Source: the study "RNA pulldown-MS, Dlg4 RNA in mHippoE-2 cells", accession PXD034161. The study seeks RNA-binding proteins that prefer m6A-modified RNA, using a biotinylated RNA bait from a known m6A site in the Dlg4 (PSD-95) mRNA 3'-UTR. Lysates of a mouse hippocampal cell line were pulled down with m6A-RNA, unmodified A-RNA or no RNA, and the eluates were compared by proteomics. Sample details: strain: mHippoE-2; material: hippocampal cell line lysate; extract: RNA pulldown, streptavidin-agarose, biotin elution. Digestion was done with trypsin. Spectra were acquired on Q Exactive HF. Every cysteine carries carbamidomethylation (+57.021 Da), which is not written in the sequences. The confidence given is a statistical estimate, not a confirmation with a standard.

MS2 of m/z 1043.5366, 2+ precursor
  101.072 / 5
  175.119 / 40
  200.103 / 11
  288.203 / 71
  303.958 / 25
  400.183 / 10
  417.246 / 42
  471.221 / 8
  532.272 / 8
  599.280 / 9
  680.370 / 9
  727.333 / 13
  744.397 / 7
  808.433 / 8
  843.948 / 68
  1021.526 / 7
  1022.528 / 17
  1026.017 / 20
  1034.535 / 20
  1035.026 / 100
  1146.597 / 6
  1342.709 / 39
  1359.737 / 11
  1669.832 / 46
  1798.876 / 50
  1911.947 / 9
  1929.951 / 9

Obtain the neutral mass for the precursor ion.
Multiplying (m/z − 1.00728) by 2 gives a neutral mass of 2085.059 Da.

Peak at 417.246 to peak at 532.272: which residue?
Taking the difference yields 115.026, in agreement with aspartate (D), residue mass 115.027.

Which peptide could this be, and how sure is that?
AQAEAQQPVFNTLRDELR (prob. 99%)

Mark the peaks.
y1 = 175.119, y2 = 288.203, y3 = 417.246, y4 = 532.272, y11 = 1359.737, y11²⁺ = 680.370, y12²⁺ = 744.397, y13²⁺ = 808.433, y14²⁺ = 843.948, b2 = 200.103, b4 = 400.183, b5 = 471.221, b6 = 599.280, b7 = 727.333, b15 = 1669.832, b16 = 1798.876, b17 = 1911.947, y9-NH3 = 1146.597, y11-NH3 = 1342.709, prec-H2O²⁺ = 1034.535, prec-NH3²⁺ = 1035.026, immonium Q = 101.072

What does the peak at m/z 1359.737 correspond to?
m/z 1359.737 is labelled y11, which refers to the last 11 residues (PVFNTLRDELR), charge 1+.

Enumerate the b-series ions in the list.
b2, b4, b5, b6, b7, b15, b16 and b17.

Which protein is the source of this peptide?
Plectin (Plec, Q9QXS1), residues 1282 to 1299.

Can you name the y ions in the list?
y1, y2, y3, y4, y11, y12, y13 and y14.